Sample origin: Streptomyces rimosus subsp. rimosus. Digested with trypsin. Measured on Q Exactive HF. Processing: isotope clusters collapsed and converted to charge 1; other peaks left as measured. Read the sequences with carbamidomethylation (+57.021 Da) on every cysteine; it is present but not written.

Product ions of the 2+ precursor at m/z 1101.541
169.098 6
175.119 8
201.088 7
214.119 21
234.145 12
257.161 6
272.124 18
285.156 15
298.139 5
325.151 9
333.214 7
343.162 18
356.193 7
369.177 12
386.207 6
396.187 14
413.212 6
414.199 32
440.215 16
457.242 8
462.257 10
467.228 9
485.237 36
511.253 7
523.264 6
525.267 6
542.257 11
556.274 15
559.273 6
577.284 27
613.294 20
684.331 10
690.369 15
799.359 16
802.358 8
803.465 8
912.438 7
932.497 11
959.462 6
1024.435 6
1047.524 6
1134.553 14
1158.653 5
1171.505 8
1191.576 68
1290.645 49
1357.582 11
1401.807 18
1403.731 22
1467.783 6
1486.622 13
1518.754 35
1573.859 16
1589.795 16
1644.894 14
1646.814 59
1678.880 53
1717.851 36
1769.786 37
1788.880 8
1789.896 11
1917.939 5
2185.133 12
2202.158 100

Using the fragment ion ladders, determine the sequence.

Converting the precursor at m/z 1101.541 (2+) to neutral mass gives 2201.067 Da.

From the C-terminus, the y series, with water plus one proton (19.018) as its origin:
y2 234.145: +215.127 = possibly K + S
y3 333.214: +99.069 = V
y4 462.257: +129.043 = E
y5 577.284: +115.027 = D
y6 690.369: +113.085 = L/I
y8 932.497: +242.128 = possibly E + L/I, or K + N
y9 1047.524: +115.027 = D
y10 1134.553: +87.029 = S
y11 1191.576: +57.023 = G
y12 1290.645: +99.069 = V
y13 1403.731: +113.086 = L/I
y14 1518.754: +115.023 = D
y15 1589.795: +71.041 = A
y16 1646.814: +57.019 = G
y17 1717.851: +71.037 = A
y18 1788.880: +71.029 = A
y19 1917.939: +129.059 = E
From the last y ion up to MH+: 284.14 = possibly F + H

In the b series, reading runs from the N-terminus and begins at a proton (1.007):
b? 214.119: +213.112 = possibly G + R, or N + V
b? 285.156: +71.037 = A
b? 414.199: +129.043 = E
b? 485.237: +71.038 = A
b? 556.274: +71.037 = A
b? 613.294: +57.020 = G
b? 684.331: +71.037 = A
b? 799.359: +115.028 = D
b? 912.438: +113.079 = L/I

The steps fix {213.112}AEAAGADLVGSD{242.128}LDEV{215.127}, where a mass stands for residues that they leave open. I and L are not distinguished.

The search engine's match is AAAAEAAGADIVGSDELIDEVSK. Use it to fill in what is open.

AAA accounts for the 213.112 gap (calc. 213.111).
EL accounts for the 242.128 gap (calc. 242.127).
SK accounts for the 215.127 gap (calc. 215.127).
The peptide's calculated mass is 2201.070 Da.

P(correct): 99%
Annotated peaks: y2+ = 234.15, y3+ = 333.21, y4+ = 462.26, y5+ = 577.28, y6+ = 690.37, y8+ = 932.50, y9+ = 1047.52, y10+ = 1134.55, y11+ = 1191.58, y12+ = 1290.65, y13+ = 1403.73, y14+ = 1518.75, y15+ = 1589.80, y16+ = 1646.81, y17+ = 1717.85, y18+ = 1788.88, y19+ = 1917.94, y19++ = 959.46, b3+ = 214.12, b4+ = 285.16, b5+ = 414.20, b6+ = 485.24, b7+ = 556.27, b8+ = 613.29, b9+ = 684.33, b10+ = 799.36, b11+ = 912.44, y5-H2O+ = 559.27, b5-H2O+ = 396.19, b6-H2O+ = 467.23, a4+ = 257.16, a6+ = 457.24, internal AE = 201.09, internal AAE = 272.12, internal AAAE = 343.16, y18+ iso1 = 1789.90